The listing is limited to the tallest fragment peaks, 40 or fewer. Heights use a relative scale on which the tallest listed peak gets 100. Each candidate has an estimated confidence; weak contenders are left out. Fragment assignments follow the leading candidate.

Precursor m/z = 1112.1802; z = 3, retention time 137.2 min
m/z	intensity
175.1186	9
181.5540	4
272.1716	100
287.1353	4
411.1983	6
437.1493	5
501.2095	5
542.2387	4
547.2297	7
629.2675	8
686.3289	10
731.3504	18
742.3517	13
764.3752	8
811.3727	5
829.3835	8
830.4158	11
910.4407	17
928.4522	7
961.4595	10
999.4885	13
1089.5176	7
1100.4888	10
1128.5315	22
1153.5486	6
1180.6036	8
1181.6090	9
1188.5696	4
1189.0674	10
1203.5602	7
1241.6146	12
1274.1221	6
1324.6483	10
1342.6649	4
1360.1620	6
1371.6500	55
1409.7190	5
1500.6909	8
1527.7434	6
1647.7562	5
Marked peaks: [(175.12, "y1"), (272.17, "y2"), (547.23, "y4"), (731.35, "y5"), (830.42, "y6"), (961.46, "y7"), (1089.52, "y8"), (1203.56, "y9"), (1371.65, "y11"), (686.33, "y11^2+"), (1500.69, "y12"), (1647.76, "y13"), (501.21, "b4"), (629.27, "b5"), (742.35, "b6"), (829.38, "b7"), (928.45, "b8"), (999.49, "b9"), (1128.53, "b10"), (1241.61, "b11"), (1342.66, "b12"), (1527.74, "b14"), (764.38, "b14^2+"), (811.37, "b7-H2O"), (910.44, "b8-H2O"), (1324.65, "b12-H2O"), (287.14, "internal TNA"), (411.20, "internal PANQ"), (437.15, "internal C[Carbamidomethyl]FE"), (542.24, "internal PANQM")]
Best match: AYHEQLSVAEITNAC[Carbamidomethyl]FEPANQMVK[Propionyl]C[Carbamidomethyl]DPR, fairly high
Modifications: carbamidomethylation on C15, propionylation on K24 and carbamidomethylation on C25; Calculated monoisotopic mass: 3333.5217 Da; Intensity explained: 86%; Bonds covered: 21 of 27; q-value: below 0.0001; Precursor neutral mass: 3333.519 Da; Residues the ladder does not order: A1-E4, N13-A14, P18-A19, C25-D26

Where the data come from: The study covers Escherichia coli and Homo sapiens. The sample: strain: A549; material: cells; treatment: 4% formaldehyde fixation; dose: 1 mM labeling reagent; time: 30 min labeling; medium: Ham's F-12K with 10% FBS. The protein sample was treated with trypsin for digestion. How were the spectra acquired? On Orbitrap Eclipse, using HCD.